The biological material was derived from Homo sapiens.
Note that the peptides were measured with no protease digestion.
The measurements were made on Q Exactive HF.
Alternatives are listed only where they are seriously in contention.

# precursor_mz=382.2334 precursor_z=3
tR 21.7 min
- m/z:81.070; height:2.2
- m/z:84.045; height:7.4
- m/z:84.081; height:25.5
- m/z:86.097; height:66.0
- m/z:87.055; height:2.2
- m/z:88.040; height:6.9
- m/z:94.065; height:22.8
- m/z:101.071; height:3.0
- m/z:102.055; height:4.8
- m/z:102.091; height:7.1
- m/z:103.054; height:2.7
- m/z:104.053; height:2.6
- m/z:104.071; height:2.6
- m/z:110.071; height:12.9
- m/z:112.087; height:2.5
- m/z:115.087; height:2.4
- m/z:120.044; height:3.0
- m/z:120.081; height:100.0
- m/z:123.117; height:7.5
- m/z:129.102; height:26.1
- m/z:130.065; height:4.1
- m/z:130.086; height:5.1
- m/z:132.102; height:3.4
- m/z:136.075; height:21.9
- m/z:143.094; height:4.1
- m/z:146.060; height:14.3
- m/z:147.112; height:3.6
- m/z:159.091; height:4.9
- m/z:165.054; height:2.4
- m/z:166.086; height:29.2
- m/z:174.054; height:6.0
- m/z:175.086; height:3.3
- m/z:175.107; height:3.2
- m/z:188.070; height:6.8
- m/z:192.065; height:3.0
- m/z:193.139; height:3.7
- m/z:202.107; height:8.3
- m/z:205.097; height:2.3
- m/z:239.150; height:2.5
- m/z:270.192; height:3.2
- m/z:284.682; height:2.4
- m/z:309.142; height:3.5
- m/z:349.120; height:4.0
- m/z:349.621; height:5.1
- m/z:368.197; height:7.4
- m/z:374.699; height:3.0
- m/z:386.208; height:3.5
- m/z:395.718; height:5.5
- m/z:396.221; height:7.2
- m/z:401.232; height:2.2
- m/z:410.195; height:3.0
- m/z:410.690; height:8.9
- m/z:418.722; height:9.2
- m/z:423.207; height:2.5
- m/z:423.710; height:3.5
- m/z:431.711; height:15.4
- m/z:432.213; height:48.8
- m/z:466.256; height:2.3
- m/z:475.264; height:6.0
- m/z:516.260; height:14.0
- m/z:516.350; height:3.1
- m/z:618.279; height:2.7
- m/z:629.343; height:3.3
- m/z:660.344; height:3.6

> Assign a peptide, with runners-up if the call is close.
* RLMDLLQKK (98%)

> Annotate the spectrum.
147.11  y1
516.35  y4
270.19  b2
401.23  b3
516.26  b4
629.34  b5
129.10  y1-18
130.09  y1-17
84.05  Q-17 immonium
84.08  K-17 immonium
86.10  L/I immonium
88.04  D immonium
101.07  Q immonium
104.05  M immonium
112.09  R-17 immonium

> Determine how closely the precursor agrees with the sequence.
A theoretical m/z of 382.2339 puts the error at -1.2 ppm.